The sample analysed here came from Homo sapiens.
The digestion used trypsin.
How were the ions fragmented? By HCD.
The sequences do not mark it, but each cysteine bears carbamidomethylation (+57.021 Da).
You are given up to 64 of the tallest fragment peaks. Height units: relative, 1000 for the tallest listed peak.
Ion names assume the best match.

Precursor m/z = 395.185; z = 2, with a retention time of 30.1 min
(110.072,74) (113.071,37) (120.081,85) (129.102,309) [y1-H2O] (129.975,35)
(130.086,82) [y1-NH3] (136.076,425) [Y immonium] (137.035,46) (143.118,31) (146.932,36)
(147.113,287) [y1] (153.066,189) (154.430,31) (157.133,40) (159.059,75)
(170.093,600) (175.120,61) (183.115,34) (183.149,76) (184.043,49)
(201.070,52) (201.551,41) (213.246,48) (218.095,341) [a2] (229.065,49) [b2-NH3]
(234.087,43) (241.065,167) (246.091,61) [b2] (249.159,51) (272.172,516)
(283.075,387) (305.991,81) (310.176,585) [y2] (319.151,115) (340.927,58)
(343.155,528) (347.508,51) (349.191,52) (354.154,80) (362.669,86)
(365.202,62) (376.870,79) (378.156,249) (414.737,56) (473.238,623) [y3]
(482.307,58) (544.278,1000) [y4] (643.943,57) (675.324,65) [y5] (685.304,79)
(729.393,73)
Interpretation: NMAYYK - 99%
Calculated monoisotopic mass: 788.3527 Da | From protein: Cartilage-associated protein (CRTAP, O75718) | Residues: 184-189 | Residues whose order the peaks leave open: none